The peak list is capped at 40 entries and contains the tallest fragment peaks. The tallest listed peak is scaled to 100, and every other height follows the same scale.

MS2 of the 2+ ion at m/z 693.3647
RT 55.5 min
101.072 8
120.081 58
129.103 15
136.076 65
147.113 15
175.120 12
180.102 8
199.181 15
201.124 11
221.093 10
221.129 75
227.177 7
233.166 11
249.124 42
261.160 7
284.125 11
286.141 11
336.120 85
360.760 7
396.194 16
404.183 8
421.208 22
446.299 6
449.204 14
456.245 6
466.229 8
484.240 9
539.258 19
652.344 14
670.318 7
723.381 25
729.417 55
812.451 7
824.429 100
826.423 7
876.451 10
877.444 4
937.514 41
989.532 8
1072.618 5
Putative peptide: YGDLITAIYNSR
Probability: 0.99
PTMs: none | Molecular formula: C62H96N16O20 | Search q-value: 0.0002 | Precursor neutral mass: 1384.715 Da | Order not fixed by the main ion series: Y1-G2, Y9-S11
Fragment ions:
mz,ion
136.08,immonium Y
175.12,y1+
199.18,internal LI-CO
221.09,b2+
227.18,internal LI
286.14,internal GDL
336.12,b3+
421.21,a4+
449.20,b4+
539.26,y4+
652.34,y5+
723.38,y6+
824.43,y7+
937.51,y8+
Apparently also in the isolation window: TFFLM(ox)PGESLVK (2+, m/z 692.87): y1+ 147.11, b2+ 249.12, b3+ 396.19, y4+ 446.30, y7+ 729.42, y8+ 876.45, y9+ 989.53

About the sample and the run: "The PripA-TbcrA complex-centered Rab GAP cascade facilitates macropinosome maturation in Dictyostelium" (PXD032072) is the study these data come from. Biological source: Dictyostelium discoideum. The study identifies the PripA-TbcrA complex acting as a Rab GAP cascade during macropinosome maturation in Dictyostelium. Proteins bound to PripA-GFP were pulled down with anti-GFP beads, separated by SDS-PAGE, and each lane was cut into three slices for LC-MS/MS. Proteolysis was carried out with trypsin. The fragmentation method was HCD, and the measurements were made on Q Exactive.